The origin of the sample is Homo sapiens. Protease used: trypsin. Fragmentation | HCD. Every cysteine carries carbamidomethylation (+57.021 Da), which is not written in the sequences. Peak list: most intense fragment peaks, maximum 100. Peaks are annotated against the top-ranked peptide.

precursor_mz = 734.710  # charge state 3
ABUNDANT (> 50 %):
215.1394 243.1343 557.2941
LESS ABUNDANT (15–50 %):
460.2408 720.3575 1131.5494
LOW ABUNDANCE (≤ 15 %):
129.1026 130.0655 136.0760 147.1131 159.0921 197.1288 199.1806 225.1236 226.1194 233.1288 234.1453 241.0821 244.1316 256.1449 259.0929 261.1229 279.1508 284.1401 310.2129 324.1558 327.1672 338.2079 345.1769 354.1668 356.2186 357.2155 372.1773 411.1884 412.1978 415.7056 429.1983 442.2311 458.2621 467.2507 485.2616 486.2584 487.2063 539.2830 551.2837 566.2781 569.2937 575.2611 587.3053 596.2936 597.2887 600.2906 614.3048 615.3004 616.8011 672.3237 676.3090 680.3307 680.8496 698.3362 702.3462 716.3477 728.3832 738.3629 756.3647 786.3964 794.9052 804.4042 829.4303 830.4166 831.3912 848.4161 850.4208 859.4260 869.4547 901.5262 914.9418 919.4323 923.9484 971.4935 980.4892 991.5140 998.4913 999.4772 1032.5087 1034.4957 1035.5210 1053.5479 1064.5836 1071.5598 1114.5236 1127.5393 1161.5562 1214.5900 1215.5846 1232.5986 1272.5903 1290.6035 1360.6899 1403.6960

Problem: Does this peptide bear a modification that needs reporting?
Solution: Modified: yes (deamidation on Q1).

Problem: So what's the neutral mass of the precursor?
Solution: The neutral mass is 2201.108 Da, from (m/z − 1.00728) × 3.

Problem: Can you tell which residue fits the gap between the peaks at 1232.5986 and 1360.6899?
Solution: Subtraction gives 128.0913, which matches the residue mass of lysine (K) (128.0950).

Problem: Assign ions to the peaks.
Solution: 147.11 (y1), 234.15 (y2), 460.24 (y4), 557.29 (y5), 279.15 (y5^2), 720.36 (y6), 848.42 (y7), 1034.50 (y8), 1131.55 (y9), 566.28 (y9^2), 1232.60 (y10), 616.80 (y10^2), 1360.69 (y11), 680.85 (y11^2), 738.36 (y12^2), 794.91 (y13^2), 859.43 (y14^2), 923.95 (y15^2), 980.49 (y16^2), 243.13 (b2), 356.22 (b3), 485.26 (b4), 614.30 (b5), 1071.56 (b9), 129.10 (y1-H2O), 345.18 (y3-H2O), 442.23 (y4-H2O), 539.28 (y5-H2O), 702.35 (y6-H2O), 831.39 (y7-NH3), 415.71 (y7-H2O^2), 1114.52 (y9-NH3), 1214.59 (y10-H2O), 786.40 (y13-NH3^2), 850.42 (y14-H2O^2), 914.94 (y15-H2O^2), 971.49 (y16-H2O^2), 225.12 (b2-H2O), 338.21 (b3-H2O), 467.25 (b4-H2O), 596.29 (b5-H2O), 1053.55 (b9-H2O), 215.14 (a2), 233.13 (YP-CO internal), 241.08 (EE-H2O internal), 244.13 (DK internal), 256.14 (PW-CO internal), 259.09 (EE internal), 261.12 (YP internal), 284.14 (PW internal), 324.16 (PPE internal), 354.17 (LEE-H2O internal), 357.22 (LDK internal), 372.18 (LEE internal), 411.19 (PPES internal), 412.20 (PWQ internal), 458.26 (LDKT internal), 486.26 (ELDK internal), 487.21 (EELD internal), 575.26 (PWQY internal), 136.08 (immonium Y), 159.09 (immonium W), 1215.58 (y10-H2O isotope)

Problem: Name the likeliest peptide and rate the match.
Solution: Q[Deamidated]LLEELDKTPWQYPPESK
Confidence: 90%
Other possibilities: nothing close

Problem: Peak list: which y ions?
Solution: y1, y2, y4, y5, y6, y7, y8, y9, y10, y11, y12, y13, y14, y15 and y16.

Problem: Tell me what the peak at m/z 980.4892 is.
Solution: Peak m/z 980.4892 -> y16^2: the last 16 residues (LEELDKTPWQYPPESK), charge 2+.

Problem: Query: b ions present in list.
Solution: b2, b3, b4, b5 and b9.

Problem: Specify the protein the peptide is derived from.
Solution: 2-hydroxyacyl-CoA lyase 1 (HACL1, Q9UJ83), residues 331 to 348.